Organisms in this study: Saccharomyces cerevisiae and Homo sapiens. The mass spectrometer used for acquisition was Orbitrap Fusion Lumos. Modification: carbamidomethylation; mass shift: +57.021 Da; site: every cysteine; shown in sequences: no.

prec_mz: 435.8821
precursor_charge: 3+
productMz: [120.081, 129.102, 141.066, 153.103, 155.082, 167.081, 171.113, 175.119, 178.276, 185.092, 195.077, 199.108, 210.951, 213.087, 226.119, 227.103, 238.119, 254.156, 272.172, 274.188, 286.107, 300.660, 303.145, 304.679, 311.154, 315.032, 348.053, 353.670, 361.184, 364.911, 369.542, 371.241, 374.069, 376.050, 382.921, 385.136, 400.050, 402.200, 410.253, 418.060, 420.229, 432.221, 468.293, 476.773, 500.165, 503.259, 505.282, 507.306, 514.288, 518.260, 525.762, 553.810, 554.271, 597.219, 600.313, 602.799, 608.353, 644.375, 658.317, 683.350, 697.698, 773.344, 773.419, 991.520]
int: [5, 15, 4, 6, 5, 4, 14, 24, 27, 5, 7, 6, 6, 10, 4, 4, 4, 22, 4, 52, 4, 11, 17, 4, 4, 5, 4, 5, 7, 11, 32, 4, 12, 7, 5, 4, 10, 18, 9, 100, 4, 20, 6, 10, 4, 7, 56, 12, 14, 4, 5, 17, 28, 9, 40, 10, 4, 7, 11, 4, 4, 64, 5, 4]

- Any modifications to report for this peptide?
  Yes, record phosphorylation on T6.

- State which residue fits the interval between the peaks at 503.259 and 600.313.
  gap=97.054; residue=proline (P); residue mass=97.053

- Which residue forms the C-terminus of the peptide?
  Arginine, i.e. R.

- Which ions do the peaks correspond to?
  505.282 y(10)-H3PO4²⁺; 600.313 y(6); 554.271 y(10)²⁺; 175.119 y(1); 254.156 b(5)-H2O²⁺; 432.221 y(4); 402.200 b(7)²⁺; 553.810 y(11)-H3PO4²⁺; 171.113 a(2); 507.306 b(5)-H2O; 300.660 y(6)²⁺; 602.799 y(11)²⁺; 476.773 y(9)-H3PO4²⁺; 503.259 y(5); 361.184 y(3); 199.108 b(2); 525.762 y(9)²⁺; 353.670 b(6)²⁺; 683.350 y(7)-H3PO4; 608.353 b(6)-H3PO4; 238.119 b(3)-H2O; 420.229 y(8)-H3PO4²⁺; 304.679 b(6)-H3PO4²⁺

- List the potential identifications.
  TPGLRT[+79.9663]PAAGER [0.99]

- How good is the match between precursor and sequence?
  With a calculated m/z of 435.8819, the error comes to +0.5 ppm.